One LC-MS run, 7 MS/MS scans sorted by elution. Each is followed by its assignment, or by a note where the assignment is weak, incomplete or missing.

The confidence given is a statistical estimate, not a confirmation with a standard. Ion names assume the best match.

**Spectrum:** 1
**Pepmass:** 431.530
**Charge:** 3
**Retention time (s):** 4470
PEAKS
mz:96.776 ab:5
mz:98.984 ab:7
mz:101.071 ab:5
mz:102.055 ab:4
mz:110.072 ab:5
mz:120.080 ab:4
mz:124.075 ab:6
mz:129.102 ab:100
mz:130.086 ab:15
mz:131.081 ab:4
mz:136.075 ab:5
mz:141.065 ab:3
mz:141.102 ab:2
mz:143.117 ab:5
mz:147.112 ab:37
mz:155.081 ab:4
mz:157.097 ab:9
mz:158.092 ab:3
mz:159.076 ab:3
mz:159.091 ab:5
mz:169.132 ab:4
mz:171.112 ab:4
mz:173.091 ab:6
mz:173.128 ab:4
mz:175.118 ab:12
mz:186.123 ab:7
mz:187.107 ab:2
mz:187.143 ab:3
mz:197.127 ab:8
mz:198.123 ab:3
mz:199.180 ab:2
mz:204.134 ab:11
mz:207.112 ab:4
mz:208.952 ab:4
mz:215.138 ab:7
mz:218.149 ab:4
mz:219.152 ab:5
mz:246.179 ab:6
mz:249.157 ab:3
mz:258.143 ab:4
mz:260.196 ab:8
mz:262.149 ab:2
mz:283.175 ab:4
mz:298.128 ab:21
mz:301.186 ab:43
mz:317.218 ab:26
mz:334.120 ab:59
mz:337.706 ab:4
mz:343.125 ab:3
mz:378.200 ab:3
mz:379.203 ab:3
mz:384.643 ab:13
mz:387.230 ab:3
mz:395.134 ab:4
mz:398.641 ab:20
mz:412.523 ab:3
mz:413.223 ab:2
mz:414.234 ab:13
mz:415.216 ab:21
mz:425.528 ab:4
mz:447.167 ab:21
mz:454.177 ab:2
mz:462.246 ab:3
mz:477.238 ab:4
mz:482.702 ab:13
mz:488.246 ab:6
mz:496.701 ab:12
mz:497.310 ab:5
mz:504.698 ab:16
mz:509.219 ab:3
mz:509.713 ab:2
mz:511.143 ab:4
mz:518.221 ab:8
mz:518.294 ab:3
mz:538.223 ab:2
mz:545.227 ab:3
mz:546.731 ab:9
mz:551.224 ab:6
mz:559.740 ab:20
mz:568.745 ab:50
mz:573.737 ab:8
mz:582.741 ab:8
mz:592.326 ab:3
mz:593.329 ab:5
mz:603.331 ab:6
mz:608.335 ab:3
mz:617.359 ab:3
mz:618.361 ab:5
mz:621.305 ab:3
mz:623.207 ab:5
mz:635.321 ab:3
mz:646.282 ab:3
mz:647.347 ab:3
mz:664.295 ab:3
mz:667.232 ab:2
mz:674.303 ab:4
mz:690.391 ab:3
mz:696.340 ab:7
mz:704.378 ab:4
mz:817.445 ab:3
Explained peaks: y(1) +K at 147.112 | y(2) +G at 204.134 | y(3) +P at 301.186 | y(5) +PV at 497.310 | y(5)²⁺ at 249.157 | y(10)²⁺ at 518.221 | y(11)²⁺ +T at 568.745 | y(12)³⁺ +V at 412.523 | b(2) +GV at 157.097 | b(3) +T at 258.143 | b(7) at 667.232 | y(1)-NH3 at 130.086 | y(2)-H2O at 186.123 | y(2)-NH3 at 187.107 | y(3)-H2O at 283.175 | y(6)-H2O at 608.335 | y(10)-H2O²⁺ at 509.219 | y(10)-NH3²⁺ at 509.713 | y(11)-H2O²⁺ at 559.740 | a(2) at 129.102 | prec-H2O³⁺ at 425.528 | Imm-Q at 101.071 | Imm-E at 102.055
Putative IDs:
1. GVTGQADEPVPGK plus a calcium ion in place of two protons (+37.947 Da), site not determined	90%

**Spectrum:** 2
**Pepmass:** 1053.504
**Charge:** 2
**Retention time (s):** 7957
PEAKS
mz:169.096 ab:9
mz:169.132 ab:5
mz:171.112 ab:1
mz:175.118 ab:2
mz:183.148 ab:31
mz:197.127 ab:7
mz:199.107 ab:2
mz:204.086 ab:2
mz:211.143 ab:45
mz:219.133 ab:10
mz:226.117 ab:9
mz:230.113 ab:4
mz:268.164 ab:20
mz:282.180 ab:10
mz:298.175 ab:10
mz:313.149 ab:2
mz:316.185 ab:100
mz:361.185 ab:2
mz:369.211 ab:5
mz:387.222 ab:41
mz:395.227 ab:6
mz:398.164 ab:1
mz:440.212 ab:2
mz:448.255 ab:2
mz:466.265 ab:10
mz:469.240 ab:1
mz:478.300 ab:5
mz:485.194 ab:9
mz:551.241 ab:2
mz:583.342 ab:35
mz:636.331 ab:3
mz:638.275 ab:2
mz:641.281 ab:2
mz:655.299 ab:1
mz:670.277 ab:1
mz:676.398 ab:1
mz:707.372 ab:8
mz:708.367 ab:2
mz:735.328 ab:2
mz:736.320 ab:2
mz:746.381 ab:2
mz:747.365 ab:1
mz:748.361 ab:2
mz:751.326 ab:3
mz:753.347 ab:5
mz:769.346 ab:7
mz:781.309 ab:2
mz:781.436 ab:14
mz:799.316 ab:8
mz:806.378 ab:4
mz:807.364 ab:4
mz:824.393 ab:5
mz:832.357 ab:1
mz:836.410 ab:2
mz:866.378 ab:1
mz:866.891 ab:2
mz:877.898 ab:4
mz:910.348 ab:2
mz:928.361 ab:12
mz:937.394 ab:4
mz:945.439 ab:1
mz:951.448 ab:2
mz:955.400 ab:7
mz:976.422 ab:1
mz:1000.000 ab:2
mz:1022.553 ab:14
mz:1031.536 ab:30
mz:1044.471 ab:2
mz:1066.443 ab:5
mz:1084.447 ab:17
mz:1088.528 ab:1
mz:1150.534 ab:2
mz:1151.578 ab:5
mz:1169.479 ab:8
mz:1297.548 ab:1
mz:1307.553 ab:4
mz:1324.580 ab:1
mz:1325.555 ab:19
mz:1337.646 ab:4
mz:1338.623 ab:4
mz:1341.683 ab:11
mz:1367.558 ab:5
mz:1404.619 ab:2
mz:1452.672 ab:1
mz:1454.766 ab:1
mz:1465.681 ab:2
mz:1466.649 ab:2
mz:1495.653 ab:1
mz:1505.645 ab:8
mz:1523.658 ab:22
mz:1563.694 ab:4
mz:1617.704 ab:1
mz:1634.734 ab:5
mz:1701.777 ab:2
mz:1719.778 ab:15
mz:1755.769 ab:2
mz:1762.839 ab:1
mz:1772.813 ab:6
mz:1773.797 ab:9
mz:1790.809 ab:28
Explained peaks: y(2) +LS at 219.133 | y(3) +P at 316.185 | y(4) +A at 387.222 | y(6) +PV at 583.342 | y(8) +PT at 781.436 | y(10) +P[Oxidation]Q at 1022.553 | y(11) +E at 1151.578 | y(13) +GE at 1337.646 | y(15) +GA at 1465.681 | b(5) at 469.240 | b(7) +GD at 641.281 | b(9) +GA at 769.346 | b(11) +GE at 955.400 | b(12) +E at 1084.447 | b(14) +P[Oxidation]Q at 1325.555 | b(16) +PT at 1523.658 | b(18) +PV at 1719.778 | b(19) +A at 1790.809 | y(3)-H2O at 298.175 | y(4)-H2O at 369.211 | y(16)-NH3 at 1563.694 | b(9)-H2O at 751.326 | b(11)-H2O at 937.394 | b(12)-H2O at 1066.443 | b(14)-H2O at 1307.553 | b(15)-H2O at 1404.619 | b(16)-H2O at 1505.645 | b(18)-H2O at 1701.777 | b(19)-H2O at 1772.813 | b(19)-NH3 at 1773.797 | a(16) at 1495.653 | internal-AP at 169.096 | internal-VP-CO at 169.132 | internal-VA at 171.112 | internal-PL-CO at 183.148 | internal-VP at 197.127 | internal-PT at 199.107 | internal-PL at 211.143 | internal-PQ at 226.117 | internal-PVA at 268.164 | internal-APL at 282.180 | internal-PQS at 313.149 | internal-PTPV at 395.227 | internal-P[Oxidation]QPT at 440.212 | internal-PTPVA at 466.265 | internal-PVAPL at 478.300 | internal-PQSGD at 485.194 | internal-P[Oxidation]QPTPV at 636.331
Putative IDs:
1. GVPQSGDGAGEEP[Oxidation]QPTPVAPLS	40%
2. something else	60%

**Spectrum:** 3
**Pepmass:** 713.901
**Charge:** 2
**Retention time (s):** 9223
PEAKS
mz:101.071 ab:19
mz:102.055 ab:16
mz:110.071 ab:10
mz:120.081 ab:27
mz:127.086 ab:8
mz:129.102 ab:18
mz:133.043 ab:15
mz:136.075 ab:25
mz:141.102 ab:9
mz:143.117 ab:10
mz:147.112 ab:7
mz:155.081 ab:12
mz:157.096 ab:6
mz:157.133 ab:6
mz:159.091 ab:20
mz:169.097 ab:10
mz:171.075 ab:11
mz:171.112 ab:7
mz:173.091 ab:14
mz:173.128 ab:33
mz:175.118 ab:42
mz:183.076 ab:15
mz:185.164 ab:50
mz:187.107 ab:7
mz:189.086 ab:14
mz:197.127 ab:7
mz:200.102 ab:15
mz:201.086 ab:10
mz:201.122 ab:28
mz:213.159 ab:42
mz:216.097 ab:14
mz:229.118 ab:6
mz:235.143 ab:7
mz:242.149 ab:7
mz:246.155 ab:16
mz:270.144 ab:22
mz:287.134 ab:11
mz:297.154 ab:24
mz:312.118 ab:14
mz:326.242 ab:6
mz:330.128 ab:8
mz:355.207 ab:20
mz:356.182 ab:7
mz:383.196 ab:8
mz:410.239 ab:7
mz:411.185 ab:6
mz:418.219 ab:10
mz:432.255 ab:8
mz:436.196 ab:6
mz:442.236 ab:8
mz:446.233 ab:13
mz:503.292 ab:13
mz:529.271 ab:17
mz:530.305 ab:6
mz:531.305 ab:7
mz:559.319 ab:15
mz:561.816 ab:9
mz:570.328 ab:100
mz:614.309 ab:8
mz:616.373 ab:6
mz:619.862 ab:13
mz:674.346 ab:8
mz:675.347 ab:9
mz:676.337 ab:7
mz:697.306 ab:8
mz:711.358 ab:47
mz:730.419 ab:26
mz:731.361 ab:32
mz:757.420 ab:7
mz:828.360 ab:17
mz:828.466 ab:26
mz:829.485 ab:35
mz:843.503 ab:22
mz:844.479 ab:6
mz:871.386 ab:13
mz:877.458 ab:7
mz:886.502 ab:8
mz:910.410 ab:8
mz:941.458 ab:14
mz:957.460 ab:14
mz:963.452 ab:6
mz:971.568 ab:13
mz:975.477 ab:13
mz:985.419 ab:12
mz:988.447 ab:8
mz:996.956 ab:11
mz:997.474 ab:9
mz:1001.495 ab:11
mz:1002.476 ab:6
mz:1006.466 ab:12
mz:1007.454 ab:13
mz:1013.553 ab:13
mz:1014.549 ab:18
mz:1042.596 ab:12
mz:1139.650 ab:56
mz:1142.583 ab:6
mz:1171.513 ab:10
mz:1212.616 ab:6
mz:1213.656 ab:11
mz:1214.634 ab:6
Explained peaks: y(1) +R at 175.118 | y(2) +A at 246.155 | y(4) +SV at 432.255 | y(5) +A at 503.292 | y(6) +L at 616.373 | y(7) +N at 730.419 | y(8) +I at 843.503 | y(9) +Q at 971.568 | y(10) +A at 1042.596 | y(11) +P at 1139.650 | y(11)²⁺ at 570.328 | y(12)²⁺ +V at 619.862 | b(2) +TS at 189.086 | y(11)-NH3²⁺ at 561.816 | b(2)-H2O at 171.075 | b(3)-H2O at 270.144 | internal-PAQ at 297.154 | internal-PAQI at 410.239 | Imm-Q at 101.071
Putative IDs:
1. TSVPAQINLASVAR	99%
Mods: none; Molecular formula: C61H107N19O20; Matched intensity: 29%; Cleavages seen: 11 of 13; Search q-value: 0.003; Order taken from the database: T1-S2, S11-V12

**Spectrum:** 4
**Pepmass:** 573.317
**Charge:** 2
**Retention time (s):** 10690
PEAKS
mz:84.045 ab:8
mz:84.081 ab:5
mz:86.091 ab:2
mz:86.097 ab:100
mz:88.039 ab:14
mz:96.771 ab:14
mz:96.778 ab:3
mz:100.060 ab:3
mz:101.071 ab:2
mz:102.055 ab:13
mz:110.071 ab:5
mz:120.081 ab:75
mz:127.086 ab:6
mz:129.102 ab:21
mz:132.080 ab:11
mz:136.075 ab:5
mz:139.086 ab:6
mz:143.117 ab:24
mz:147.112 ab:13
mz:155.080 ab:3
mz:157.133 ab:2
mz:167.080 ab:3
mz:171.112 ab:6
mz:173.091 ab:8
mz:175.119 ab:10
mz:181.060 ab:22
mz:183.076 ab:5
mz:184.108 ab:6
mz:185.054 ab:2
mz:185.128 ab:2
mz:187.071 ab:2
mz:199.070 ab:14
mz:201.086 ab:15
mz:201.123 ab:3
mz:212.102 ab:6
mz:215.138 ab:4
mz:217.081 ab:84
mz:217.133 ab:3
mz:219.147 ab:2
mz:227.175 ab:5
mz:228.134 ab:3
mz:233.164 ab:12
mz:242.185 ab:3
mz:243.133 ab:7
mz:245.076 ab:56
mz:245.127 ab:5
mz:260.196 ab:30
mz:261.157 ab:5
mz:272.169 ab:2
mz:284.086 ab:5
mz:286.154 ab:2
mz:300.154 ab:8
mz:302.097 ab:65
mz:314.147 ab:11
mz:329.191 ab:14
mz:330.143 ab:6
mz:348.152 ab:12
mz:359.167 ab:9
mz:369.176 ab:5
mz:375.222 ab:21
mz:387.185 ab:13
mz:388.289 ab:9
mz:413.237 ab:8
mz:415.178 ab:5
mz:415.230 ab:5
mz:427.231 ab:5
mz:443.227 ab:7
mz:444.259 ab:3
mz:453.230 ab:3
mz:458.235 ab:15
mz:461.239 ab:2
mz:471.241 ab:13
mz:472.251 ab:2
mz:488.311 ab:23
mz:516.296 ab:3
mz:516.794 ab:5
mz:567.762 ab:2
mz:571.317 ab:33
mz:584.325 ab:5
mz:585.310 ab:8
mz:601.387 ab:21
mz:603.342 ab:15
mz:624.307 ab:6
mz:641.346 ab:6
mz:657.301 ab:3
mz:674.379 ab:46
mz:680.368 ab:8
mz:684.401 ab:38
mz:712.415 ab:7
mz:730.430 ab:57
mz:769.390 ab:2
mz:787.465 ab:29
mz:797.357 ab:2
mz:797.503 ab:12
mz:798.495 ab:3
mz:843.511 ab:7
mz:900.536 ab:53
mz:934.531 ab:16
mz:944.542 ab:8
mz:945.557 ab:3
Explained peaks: y(1) +R at 175.119 | y(4) +SLL at 488.311 | y(5) +D at 603.342 | y(6) +A at 674.379 | y(7) +I at 787.465 | y(8) +F at 934.531 | y(9)²⁺ +P at 516.296 | b(2) +[Carbamidomethyl]-GP at 212.102 | b(3) +F at 359.167 | b(4) +I at 472.251 | a(2) at 184.108 | a(4) at 444.259 | internal-IAD at 300.154 | internal-IADS at 387.185 | Imm-L/I at 86.097 | Imm-D at 88.039 | Imm-F at 120.081
Putative IDs:
1. [Carbamidomethyl]-GPFIADSLLR	70%
2. something else	30%

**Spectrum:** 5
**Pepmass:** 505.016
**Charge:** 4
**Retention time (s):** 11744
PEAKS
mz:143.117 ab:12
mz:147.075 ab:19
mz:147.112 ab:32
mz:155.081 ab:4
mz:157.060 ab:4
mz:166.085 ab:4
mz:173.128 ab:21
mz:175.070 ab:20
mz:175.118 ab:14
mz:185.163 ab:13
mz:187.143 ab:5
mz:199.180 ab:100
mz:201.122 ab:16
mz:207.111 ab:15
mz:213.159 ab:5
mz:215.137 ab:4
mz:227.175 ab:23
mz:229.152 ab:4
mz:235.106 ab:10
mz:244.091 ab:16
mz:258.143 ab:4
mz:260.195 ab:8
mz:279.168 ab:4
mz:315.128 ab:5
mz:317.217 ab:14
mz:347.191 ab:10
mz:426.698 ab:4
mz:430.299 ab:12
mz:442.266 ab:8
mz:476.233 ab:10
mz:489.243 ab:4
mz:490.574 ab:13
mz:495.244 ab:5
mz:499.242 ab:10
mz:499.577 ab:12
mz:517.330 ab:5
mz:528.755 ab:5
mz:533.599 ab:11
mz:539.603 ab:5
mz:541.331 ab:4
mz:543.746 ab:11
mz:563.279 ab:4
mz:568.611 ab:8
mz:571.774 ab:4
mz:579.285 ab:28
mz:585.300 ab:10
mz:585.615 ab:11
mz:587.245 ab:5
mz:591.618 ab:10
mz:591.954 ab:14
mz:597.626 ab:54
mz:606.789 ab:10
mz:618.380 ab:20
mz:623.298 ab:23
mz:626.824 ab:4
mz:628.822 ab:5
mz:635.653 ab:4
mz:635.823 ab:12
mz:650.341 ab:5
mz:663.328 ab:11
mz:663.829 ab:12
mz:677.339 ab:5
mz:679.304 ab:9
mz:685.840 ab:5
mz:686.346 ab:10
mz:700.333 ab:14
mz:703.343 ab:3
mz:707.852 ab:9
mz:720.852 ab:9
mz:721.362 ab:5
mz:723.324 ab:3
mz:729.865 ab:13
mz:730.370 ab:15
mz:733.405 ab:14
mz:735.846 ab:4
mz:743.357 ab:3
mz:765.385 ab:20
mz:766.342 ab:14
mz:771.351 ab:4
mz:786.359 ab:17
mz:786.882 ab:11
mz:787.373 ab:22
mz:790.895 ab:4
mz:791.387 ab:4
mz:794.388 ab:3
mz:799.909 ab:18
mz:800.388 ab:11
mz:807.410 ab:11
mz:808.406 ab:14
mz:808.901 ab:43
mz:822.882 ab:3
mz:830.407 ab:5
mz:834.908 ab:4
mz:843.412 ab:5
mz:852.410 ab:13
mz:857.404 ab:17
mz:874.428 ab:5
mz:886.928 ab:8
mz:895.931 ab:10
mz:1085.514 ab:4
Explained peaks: y(1) +K at 147.112 | y(2) +I at 260.195 | y(3) +G at 317.217 | y(4) +I at 430.299 | y(5) +S at 517.330 | y(6) +T at 618.380 | y(7) +D[Cation:Ca] at 771.351 | y(10)²⁺ +SVV at 528.755 | y(11)²⁺ +L at 585.300 | y(12)²⁺ +T at 635.823 | y(13)²⁺ +T at 686.346 | y(14)²⁺ +S at 729.865 | y(15)²⁺ +A at 765.385 | y(16)²⁺ +S at 808.901 | y(17)²⁺ +S at 852.410 | y(18)²⁺ +S at 895.931 | b(2) +LI at 227.175 | y(12)-H2O²⁺ at 626.824 | y(13)-H2O²⁺ at 677.339 | y(14)-H2O²⁺ at 720.852 | y(16)-NH3²⁺ at 800.388 | y(17)-H2O²⁺ at 843.412 | y(18)-H2O²⁺ at 886.928 | a(2) at 199.180 | internal-SIG at 258.143 | y(14)²⁺ M+1 at 730.370
Putative IDs:
1. LISSSASTTLSVVDTSIGIK and a calcium ion in place of two protons (+37.947 Da), position not fixed by the fragments	90%

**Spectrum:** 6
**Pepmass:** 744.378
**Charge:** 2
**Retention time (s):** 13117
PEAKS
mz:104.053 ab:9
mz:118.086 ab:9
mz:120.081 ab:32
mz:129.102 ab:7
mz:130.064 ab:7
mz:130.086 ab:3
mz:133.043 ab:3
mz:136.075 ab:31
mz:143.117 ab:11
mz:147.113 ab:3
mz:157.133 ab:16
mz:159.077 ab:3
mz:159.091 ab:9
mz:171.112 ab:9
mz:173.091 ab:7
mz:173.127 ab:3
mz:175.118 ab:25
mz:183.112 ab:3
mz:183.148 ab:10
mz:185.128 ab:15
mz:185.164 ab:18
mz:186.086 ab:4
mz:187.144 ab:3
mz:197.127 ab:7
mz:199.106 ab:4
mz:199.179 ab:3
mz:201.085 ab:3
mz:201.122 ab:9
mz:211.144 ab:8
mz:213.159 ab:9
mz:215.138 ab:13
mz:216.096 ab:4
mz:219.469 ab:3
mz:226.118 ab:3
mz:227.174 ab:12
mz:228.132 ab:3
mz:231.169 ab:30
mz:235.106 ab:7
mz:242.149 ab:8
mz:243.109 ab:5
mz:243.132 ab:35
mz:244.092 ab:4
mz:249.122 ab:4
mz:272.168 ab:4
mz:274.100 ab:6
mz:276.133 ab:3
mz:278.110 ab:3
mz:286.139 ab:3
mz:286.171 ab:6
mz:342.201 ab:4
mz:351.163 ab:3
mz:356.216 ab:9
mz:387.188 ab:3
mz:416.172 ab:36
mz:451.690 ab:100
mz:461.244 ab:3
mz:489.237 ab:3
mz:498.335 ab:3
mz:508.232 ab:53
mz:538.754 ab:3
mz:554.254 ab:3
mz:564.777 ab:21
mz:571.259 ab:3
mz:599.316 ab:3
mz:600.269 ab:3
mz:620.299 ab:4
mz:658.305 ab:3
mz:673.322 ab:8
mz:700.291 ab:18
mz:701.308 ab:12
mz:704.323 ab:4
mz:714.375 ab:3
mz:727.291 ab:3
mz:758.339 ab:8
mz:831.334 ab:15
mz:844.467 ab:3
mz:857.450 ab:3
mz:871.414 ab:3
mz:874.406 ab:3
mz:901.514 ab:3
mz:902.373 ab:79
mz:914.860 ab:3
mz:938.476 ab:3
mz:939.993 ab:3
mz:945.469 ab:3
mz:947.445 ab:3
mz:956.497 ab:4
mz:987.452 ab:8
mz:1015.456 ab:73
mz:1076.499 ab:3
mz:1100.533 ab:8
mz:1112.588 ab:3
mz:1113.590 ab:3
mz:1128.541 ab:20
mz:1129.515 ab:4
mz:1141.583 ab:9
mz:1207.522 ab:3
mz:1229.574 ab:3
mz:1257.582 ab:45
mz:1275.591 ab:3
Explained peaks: y(1) +V at 118.086 | y(2) +L at 231.169 | b(5) at 571.259 | b(6) +E at 700.291 | b(7) +M at 831.334 | b(7)²⁺ at 416.172 | b(8) +A at 902.373 | b(8)²⁺ at 451.690 | b(9) +I at 1015.456 | b(9)²⁺ at 508.232 | b(10) +I at 1128.541 | b(10)²⁺ at 564.777 | b(11) +E at 1257.582 | y(2)-H2O at 213.159 | y(3)-H2O at 342.201 | internal-AI-CO at 157.133 | internal-AE-CO at 173.091 | internal-AI at 185.128 | internal-NA at 186.086 | internal-II-CO at 199.179 | internal-AE at 201.085 | internal-IE-CO at 215.138 | internal-II at 227.174 | internal-IE at 243.132 | internal-IIE at 356.216 | Imm-M at 104.053
Putative IDs:
1. [Carbamidomethyl]-RGDNAEMAIIELV	45%
2. RGD[Carbamidomethyl]NAEMAIIELV	15%
3. something else	40%
Positional isomers that this scan does not fully resolve.

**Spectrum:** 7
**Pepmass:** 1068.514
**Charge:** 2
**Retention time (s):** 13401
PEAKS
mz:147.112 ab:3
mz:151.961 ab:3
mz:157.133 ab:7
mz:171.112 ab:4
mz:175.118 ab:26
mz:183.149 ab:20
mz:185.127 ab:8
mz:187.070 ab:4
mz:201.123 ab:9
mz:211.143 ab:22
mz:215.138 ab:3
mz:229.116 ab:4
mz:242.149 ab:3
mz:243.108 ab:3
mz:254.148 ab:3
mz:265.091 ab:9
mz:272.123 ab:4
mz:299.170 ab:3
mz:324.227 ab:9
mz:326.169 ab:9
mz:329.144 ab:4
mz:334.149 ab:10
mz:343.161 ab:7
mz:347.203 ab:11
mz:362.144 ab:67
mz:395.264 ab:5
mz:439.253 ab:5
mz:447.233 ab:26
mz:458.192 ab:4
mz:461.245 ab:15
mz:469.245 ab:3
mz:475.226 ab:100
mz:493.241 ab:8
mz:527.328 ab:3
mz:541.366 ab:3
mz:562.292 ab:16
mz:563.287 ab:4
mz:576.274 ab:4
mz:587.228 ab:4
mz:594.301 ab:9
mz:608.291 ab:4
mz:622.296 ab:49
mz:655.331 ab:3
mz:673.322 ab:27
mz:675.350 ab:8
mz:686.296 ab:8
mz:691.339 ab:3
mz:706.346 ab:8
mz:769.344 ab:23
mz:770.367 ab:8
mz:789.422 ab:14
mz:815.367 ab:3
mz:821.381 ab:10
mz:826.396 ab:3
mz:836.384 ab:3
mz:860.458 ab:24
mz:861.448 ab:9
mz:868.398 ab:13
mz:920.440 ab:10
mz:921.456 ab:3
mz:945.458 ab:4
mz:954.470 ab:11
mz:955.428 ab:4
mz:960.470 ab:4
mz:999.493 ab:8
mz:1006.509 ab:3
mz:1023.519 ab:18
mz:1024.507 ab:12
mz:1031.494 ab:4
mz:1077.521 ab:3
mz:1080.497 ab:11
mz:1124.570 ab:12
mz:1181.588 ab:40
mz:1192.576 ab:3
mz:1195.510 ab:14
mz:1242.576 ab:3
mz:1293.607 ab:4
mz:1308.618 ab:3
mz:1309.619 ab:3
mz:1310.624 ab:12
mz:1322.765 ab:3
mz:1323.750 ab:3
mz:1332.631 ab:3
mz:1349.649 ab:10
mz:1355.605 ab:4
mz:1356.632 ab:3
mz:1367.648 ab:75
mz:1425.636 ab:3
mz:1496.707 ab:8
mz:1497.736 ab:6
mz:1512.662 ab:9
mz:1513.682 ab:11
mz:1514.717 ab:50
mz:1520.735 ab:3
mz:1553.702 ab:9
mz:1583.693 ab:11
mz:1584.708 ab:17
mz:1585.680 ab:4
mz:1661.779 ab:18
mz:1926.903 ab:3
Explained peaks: none made
Putative IDs: no peptide assigned

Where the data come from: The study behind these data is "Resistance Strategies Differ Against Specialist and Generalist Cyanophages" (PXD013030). Sample details: organism: Synechococcus; treatment: cyanophage infection. Peptides were generated by digestion with trypsin. Instrument: Q Exactive, HCD.